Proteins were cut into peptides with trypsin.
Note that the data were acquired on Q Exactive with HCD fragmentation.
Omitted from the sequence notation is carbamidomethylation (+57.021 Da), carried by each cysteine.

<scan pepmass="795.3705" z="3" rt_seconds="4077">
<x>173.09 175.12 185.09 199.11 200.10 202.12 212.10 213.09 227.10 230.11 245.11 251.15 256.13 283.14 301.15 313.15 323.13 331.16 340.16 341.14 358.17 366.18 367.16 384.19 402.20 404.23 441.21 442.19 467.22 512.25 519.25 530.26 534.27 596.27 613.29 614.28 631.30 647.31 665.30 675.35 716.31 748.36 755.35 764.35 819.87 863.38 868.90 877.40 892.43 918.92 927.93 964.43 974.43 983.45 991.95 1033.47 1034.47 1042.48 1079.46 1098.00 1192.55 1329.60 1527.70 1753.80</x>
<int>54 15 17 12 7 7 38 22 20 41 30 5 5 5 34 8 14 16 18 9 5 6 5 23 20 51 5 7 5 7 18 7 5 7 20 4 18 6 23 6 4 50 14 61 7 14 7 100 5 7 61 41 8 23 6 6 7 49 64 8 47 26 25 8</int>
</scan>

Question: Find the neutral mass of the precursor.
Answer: Subtract 1.00728 from the m/z and multiply the result by 3: 2383.090 Da.

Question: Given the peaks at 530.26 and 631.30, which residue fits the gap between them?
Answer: The residue mass of threonine (T) is 101.05, which matches the gap of 101.04.

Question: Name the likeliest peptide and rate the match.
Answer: TAQTQTPEPTHLDTDTQDTQR - 99%

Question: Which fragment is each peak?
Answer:
  175.12 y1
  404.23 y3
  519.25 y4
  647.31 y5
  748.36 y6
  863.38 y7
  964.43 y8
  1079.46 y9
  1329.60 y11
  665.30 y11(2+)
  1527.70 y13
  764.35 y13(2+)
  1753.80 y15
  877.40 y15(2+)
  927.93 y16(2+)
  991.95 y17(2+)
  1042.48 y18(2+)
  173.09 b2
  301.15 b3
  402.20 b4
  530.26 b5
  631.30 b6
  1192.55 b11
  755.35 y13-H2O(2+)
  819.87 y14-H2O(2+)
  868.90 y15-NH3(2+)
  918.92 y16-H2O(2+)
  983.45 y17-NH3(2+)
  1033.47 y18-H2O(2+)
  1098.00 y19-NH3(2+)
  283.14 b3-H2O
  384.19 b4-H2O
  512.25 b5-H2O
  613.29 b6-H2O
  614.28 b6-NH3
  199.11 int(TP)
  200.10 int(AQ)
  202.12 int(QT-CO)
  212.10 int(QT-H2O)
  227.10 int(PE)
  230.11 int(QT)
  251.15 int(HL)
  313.15 int(TQT-H2O)
  331.16 int(TQT)
  340.16 int(QTQ-H2O)
  358.17 int(QTQ)
  366.18 int(HLD)
  467.22 int(THLD)
  675.35 int(PEPTHL)

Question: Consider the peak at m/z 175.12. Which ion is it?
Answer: The peak at m/z 175.12 comes from y1, that is, the last residue (R), charge 1+.

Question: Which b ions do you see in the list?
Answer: b2, b3, b4, b5, b6 and b11.